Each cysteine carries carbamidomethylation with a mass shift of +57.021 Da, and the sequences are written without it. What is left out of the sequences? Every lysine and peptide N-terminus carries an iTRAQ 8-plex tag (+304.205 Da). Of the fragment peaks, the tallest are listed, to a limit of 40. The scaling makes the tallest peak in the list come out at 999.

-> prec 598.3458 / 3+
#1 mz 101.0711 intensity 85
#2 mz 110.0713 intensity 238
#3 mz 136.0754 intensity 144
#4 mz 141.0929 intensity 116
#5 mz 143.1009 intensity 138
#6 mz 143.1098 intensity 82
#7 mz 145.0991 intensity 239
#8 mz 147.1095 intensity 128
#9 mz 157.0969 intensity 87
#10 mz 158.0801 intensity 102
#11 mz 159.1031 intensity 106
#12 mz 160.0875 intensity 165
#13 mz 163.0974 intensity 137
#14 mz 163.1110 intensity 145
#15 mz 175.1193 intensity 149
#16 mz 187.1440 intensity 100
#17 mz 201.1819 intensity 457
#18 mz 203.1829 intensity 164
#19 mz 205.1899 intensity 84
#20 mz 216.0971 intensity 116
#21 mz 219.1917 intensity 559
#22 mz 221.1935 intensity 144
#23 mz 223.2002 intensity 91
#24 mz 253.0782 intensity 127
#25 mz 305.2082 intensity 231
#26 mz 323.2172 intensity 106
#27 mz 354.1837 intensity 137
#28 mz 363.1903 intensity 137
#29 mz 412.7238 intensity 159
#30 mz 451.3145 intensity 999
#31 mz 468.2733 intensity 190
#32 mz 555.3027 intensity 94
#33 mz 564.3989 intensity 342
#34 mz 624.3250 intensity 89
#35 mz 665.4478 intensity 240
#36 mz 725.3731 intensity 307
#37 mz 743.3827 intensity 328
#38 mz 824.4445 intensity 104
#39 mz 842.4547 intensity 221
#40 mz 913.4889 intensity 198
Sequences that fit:
- YSSTVASQTIK: near certain
Molecular formula: C65[13C]14H133N19[15N]2O25 | Theoretical neutral mass: 1792.0192 Da | Mass error: -2.0 ppm | Intensity explained: 47% | Measured neutral mass: 1792.016 Da
Peak labels: 101.0711: Imm-Q; 136.0754: Imm-Y; 216.0971: int SQ; 305.2082: tag ion; 451.3145: y1; 468.2733: b1; 555.3027: b2; 564.3989: y2; 624.3250: b3-H2O; 665.4478: y3; 725.3731: b4-H2O; 743.3827: b4; 824.4445: b5-H2O; 842.4547: b5; 913.4889: b6

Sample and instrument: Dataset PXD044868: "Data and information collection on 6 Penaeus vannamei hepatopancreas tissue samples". Sample species: Penaeus vannamei. Conditions of this sample: material: hepatopancreas; treatment: white spot syndrome virus infection; time: 12 h post infection. Enzymatic digestion was performed using trypsin. What were the spectra measured on? Q Exactive HF.